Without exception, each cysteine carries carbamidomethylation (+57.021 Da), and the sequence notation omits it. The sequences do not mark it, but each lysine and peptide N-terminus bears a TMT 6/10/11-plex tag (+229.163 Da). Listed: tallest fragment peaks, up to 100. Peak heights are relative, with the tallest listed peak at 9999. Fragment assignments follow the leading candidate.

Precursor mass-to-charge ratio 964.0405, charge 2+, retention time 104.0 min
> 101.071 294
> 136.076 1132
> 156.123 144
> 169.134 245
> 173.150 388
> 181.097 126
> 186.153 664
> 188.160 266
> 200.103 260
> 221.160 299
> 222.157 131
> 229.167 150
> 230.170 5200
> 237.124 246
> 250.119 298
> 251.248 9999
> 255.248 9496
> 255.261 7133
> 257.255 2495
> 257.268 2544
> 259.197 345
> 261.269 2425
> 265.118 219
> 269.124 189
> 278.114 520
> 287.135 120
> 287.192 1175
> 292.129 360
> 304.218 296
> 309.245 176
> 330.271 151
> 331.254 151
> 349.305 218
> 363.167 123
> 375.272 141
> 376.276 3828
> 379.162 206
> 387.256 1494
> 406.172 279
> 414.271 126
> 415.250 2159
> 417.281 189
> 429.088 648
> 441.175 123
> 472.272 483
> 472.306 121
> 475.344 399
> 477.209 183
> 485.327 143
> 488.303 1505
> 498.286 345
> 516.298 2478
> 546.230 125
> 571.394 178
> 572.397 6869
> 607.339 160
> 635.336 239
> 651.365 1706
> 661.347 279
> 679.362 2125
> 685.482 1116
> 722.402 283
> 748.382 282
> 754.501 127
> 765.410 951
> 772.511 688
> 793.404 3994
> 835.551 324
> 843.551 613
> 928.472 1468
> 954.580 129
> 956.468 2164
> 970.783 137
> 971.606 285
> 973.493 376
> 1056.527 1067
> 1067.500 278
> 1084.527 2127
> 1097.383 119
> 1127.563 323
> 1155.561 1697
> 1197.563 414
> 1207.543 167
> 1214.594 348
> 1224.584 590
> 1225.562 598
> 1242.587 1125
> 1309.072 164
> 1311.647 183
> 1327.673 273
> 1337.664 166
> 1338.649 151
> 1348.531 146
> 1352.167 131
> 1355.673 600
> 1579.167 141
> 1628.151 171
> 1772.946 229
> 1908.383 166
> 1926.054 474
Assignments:
376.28,y1
475.34,y2
572.40,y3
685.48,y4
772.51,y5
843.55,y6
971.61,y7
287.19,b1
415.25,b2
516.30,b3
679.36,b4
793.40,b5
956.47,b6
1084.53,b7
1155.56,b8
1242.59,b9
1355.67,b10
754.50,y5-H2O
954.58,y7-NH3
498.29,b3-H2O
661.35,b4-H2O
1067.50,b7-NH3
1224.58,b9-H2O
1225.56,b9-NH3
1337.66,b10-H2O
1338.65,b10-NH3
259.20,a1
387.26,a2
488.30,a3
651.37,a4
765.41,a5
928.47,a6
1056.53,a7
1127.56,a8
1214.59,a9
200.10,internal-QA
237.12,internal-TY-CO
250.12,internal-YN-CO
265.12,internal-TY
269.12,internal-QAS-H2O
278.11,internal-YN
287.14,internal-QAS
292.13,internal-YQ
363.17,internal-YQA
379.16,internal-TYN
406.17,internal-NYQ
441.18,internal-YNY
477.21,internal-NYQA
101.07,immonium Q
136.08,immonium Y
230.17,cleaved tag
Hits:
#1 GQTYNYQASLPVK [firm]
Modifications: only the fixed ones
Elemental formula: C82[13C]8H141N19[15N]2O25
Monoisotopic mass: 1926.0617 Da
Precursor error: +2.5 ppm
Intensity explained: 55%
Observed mass: 1926.066 Da
Order not shown by the fragments: none

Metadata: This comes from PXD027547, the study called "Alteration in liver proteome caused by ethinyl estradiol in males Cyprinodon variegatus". The specimen is from Cyprinodon variegatus. Experimental condition: run type: fraction series; material: liver; sex: male; TMT mix: 5 ethinyl estradiol 100 ng/L pools and 5 solvent control (DMSO) pools; time: 7 days exposure. Digestion enzyme: trypsin. Which instrument? LTQ Orbitrap Elite.